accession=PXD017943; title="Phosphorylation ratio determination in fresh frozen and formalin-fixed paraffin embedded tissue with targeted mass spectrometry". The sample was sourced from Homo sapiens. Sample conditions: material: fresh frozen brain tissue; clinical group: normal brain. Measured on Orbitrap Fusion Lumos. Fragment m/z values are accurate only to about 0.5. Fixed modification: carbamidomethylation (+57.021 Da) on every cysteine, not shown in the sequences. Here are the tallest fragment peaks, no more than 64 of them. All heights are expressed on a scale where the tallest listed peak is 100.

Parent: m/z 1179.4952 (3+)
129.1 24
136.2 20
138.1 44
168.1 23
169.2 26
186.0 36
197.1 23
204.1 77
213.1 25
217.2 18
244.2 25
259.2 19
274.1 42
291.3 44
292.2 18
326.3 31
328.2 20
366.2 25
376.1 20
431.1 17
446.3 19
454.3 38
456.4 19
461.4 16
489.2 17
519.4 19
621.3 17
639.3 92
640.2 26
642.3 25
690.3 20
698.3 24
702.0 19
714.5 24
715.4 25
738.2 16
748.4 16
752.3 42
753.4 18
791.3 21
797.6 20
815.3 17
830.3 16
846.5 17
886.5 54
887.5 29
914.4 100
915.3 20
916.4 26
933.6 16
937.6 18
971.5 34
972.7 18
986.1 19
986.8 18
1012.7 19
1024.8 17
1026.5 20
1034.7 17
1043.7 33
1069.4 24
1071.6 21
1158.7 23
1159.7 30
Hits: no confident match
Measured neutral mass: 3535.464 Da